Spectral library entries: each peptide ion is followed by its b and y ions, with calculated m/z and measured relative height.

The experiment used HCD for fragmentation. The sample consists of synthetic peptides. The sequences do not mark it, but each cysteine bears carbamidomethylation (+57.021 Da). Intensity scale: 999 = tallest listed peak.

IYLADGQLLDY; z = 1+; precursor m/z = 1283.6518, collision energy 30
182.08 40 y1
277.15 999 b2
297.11 120 y2
390.24 599 b3
461.28 210 b4
523.28 40 y4
576.30 280 b5
633.32 130 b6
761.38 619 b7
874.47 380 b8

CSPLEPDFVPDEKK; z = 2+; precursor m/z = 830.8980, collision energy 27
147.11 20 y1
248.07 140 b2
275.21 40 y2
345.12 40 b3
404.25 50 y3
458.21 130 b4
587.25 320 b5
602.30 40 y10^2
616.33 360 y5
707.37 809 y12^2
715.40 50 y6
750.88 40 y13^2
862.47 90 y7
977.49 20 y8
1045.47 80 b9
1074.55 999 y9
1203.59 120 y10
1316.67 20 y11
1413.73 130 y12

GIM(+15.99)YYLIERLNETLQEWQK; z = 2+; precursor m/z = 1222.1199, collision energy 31
147.11 83 y1
275.17 416 y2
318.15 416 b3
461.25 999 y3
481.21 166 b4
590.29 749 y4
644.27 250 b5
718.35 333 y5
757.36 250 b6
831.44 166 y6
932.48 416 y7
1268.67 83 b10
1511.76 166 b12

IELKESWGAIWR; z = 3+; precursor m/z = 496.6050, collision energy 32
175.12 330 y1
237.64 50 y3^2
243.13 300 b2
356.22 40 b3
361.20 330 y2
474.28 350 y3
545.32 260 y4
566.80 400 y9^2
602.34 999 y5
613.36 40 b5
623.34 200 y10^2
687.86 120 y11^2
700.39 60 b6
788.42 270 y6
875.45 549 y7
1004.49 699 y8
1132.59 80 y9

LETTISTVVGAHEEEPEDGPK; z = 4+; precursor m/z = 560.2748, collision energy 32
147.11 70 y1
243.13 70 b2
244.17 70 y2
301.19 280 y3
321.66 60 y6^2
416.21 60 y4
445.23 20 b4
465.21 20 y13^3
545.26 40 y5
558.31 30 b5
583.75 340 y10^2
619.27 60 y11^2
642.31 220 y6
647.78 709 y12^2
697.32 999 y13^2
746.39 20 b7
746.85 180 y14^2
771.35 60 y7
797.37 100 y15^2
840.89 40 y16^2
897.43 20 y17^2
900.39 110 y8
1029.44 160 y9
1166.50 20 y10
1294.55 30 y12

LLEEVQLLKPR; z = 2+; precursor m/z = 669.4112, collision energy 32
175.12 90 y1
227.18 659 b2
272.17 669 y2
356.22 210 b3
377.75 40 y6^2
400.27 549 y3
427.28 110 y7^2
485.26 250 b4
491.81 110 y8^2
513.35 460 y4
556.33 500 y9^2
584.33 100 b5
612.87 370 y10^2
626.43 539 y5
712.39 130 b6
754.49 929 y6
825.47 90 b7
853.56 589 y7
938.56 30 b8
982.60 519 y8
1111.65 999 y9
1224.73 80 y10

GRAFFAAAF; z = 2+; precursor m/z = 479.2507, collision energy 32
166.09 929 y1
237.12 270 y2
290.16 20 b5^2
325.67 60 b6^2
361.19 30 b7^2
432.24 20 b4
579.30 60 b5
650.34 450 b6
721.38 999 b7
792.42 470 b8

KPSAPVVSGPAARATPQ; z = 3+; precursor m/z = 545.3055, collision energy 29
147.08 230 y1
226.15 40 b2
241.14 40 b5^2
244.13 999 y2
290.68 10 b6^2
340.21 20 b7^2
345.18 40 y3
383.73 60 b8^2
384.22 160 b4
406.22 549 y8^2
412.24 60 b9^2
434.74 80 y9^2
460.76 40 b10^2
478.25 10 y10^2
481.28 40 b5
496.28 10 b11^2
572.32 70 y5
580.35 500 b6
609.85 70 b13^2
625.85 10 y13^2
643.35 220 y6
645.37 80 b14^2
679.41 300 b7
695.89 989 b15^2
714.39 210 y7
753.41 20 y16^2
766.45 150 b8
811.44 400 y8
823.47 280 b9
868.46 150 y9
955.50 210 y10
1054.56 10 y11

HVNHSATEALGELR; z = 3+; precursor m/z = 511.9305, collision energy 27
175.12 70 y1
237.13 100 b2
244.62 220 b4^2
288.14 569 b5^2
288.20 360 y2
294.18 90 y5^2
323.66 450 b6^2
329.70 20 y6^2
351.18 60 b3
374.18 410 b7^2
417.25 90 y3
438.70 999 b8^2
444.74 40 y8^2
474.22 899 b9^2
474.27 859 y4
488.24 160 b4
530.76 120 b10^2
559.27 90 b11^2
575.27 60 b5
587.35 749 y5
592.31 30 y11^2
623.79 50 b12^2
646.31 140 b6
649.33 60 y12^2
658.39 779 y6
698.86 80 y13^2
747.35 40 b7
787.43 420 y7
876.40 90 b8
888.48 480 y8
947.43 210 b9
959.52 190 y9
1046.55 50 y10

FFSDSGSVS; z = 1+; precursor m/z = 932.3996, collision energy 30
205.12 170 y2
295.14 999 b2
382.18 450 b3
497.20 799 b4
584.24 280 b5
641.26 190 b6
728.29 310 b7

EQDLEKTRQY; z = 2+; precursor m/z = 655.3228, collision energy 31
182.08 120 y1
258.11 260 b2
310.14 90 y2
348.20 90 y5^2
373.14 270 b3
412.72 80 y6^2
466.24 320 y3
469.26 280 y7^2
486.22 80 b4
500.76 120 b8^2
526.77 480 y8^2
564.79 400 b9^2
567.29 859 y4
590.80 30 y9^2
615.26 70 b5
695.38 999 y5
824.43 779 y6
844.40 20 b7
937.51 350 y7
1000.51 50 b8
1052.54 559 y8

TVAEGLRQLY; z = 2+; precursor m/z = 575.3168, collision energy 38
182.08 160 y1
201.12 330 b2
272.16 60 b3
295.17 20 y2
579.32 50 y4
692.41 40 y5
727.41 40 b7
749.43 360 y6
855.47 50 b8
878.47 220 y7
949.51 999 y8
968.55 10 b9
1048.58 20 y9

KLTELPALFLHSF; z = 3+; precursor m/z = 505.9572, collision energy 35
166.09 50 y1
242.19 50 b2
253.12 80 y2
293.18 10 b5^2
325.67 70 y5^2
341.71 60 b6^2
343.23 40 b3
382.21 30 y6^2
390.18 599 y3
466.26 150 y8^2
472.28 270 b4
503.26 240 y4
585.36 999 b5
650.33 360 y5
682.41 10 b6
753.45 509 b7
763.41 210 y6
834.45 140 y7
866.53 80 b8
931.50 70 y8

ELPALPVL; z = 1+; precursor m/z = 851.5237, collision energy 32
231.17 60 y2
243.13 170 b2
328.22 999 y3
340.19 170 b3
411.22 869 b4
441.31 160 y4
524.31 320 b5
609.40 220 y6
621.36 20 b6
720.43 20 b7